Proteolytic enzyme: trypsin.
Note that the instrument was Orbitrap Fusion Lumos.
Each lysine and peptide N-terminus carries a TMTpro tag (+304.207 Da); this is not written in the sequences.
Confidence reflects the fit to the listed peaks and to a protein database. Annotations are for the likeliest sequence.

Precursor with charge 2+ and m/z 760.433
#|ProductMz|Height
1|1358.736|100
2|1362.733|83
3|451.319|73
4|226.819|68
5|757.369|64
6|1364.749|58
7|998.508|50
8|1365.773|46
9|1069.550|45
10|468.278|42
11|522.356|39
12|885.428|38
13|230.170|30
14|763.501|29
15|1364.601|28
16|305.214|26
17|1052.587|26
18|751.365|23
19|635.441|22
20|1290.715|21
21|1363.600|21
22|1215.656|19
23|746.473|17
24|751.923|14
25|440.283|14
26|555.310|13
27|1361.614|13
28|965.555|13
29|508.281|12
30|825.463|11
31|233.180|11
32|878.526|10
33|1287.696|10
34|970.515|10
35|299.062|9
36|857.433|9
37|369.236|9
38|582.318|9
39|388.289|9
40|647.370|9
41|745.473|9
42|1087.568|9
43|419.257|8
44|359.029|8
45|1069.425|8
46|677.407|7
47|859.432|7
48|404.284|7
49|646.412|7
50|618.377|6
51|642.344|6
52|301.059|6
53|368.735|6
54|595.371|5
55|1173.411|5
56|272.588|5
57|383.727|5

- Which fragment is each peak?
  451.319: y1, 522.356: y2, 635.441: y3, 763.501: y4, 878.526: y5, 965.555: y6, 1052.587: y7, 468.278: b1, 555.310: b2, 642.344: b3, 757.369: b4, 885.428: b5, 998.508: b6, 1069.550: b7, 746.473: y4-NH3, 440.283: a1, 857.433: a5, 970.515: a6, 751.923: p-NH3 2+, 305.214: cleaved tag

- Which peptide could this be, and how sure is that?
  YSSDQLAK
Match confidence: 0.99

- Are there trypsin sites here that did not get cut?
  The peptide contains none.

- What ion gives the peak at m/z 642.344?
  The peak at m/z 642.344 comes from b3, that is, the first 3 residues (YSS), charge 1+.

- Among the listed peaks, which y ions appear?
  y1, y2, y3, y4, y5, y6 and y7.